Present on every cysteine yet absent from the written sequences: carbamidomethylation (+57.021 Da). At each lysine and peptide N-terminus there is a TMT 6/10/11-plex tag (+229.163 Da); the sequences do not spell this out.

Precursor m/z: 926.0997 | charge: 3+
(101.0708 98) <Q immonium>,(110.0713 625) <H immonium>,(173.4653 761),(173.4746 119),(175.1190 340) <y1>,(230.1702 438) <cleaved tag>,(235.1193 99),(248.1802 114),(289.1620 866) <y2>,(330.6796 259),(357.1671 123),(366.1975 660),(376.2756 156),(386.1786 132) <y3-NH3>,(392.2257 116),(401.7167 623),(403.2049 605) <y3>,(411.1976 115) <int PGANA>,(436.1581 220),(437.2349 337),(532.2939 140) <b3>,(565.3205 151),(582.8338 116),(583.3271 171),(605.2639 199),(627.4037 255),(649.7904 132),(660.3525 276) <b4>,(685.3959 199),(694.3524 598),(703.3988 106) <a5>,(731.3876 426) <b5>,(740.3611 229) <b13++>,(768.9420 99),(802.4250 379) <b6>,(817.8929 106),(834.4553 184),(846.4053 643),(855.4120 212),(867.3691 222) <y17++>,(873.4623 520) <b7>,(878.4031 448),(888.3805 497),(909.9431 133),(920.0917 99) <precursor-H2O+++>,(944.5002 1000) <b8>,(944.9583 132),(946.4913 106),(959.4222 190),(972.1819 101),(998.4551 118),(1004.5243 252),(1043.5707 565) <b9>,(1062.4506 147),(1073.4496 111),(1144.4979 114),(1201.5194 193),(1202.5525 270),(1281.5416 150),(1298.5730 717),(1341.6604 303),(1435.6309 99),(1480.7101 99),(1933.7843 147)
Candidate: SSQQAAAAVSN(-nh3)DHPGANAPGESNNNR (less likely); else SSQQAAAAVSNDHPGAN(-nh3)APGESNNNR (less likely)
Positional isomers that this scan does not fully resolve.

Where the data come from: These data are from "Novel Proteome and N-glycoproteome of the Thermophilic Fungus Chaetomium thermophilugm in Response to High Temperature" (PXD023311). Material from Thermochaetoides thermophila was analysed. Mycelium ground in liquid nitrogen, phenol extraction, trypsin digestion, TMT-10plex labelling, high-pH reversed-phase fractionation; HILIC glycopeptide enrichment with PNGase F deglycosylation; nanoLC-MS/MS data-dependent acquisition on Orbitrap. The sample: strain: CGMCC 3.17990; material: mycelium; medium: CCM medium; time: 3 days growth; temperature: 30, 50 and 55 °C mixed in one TMT set; fraction: 4. Protein digestion was performed with trypsin. Instrument used: Q Exactive Plus. Fragmentation used: HCD.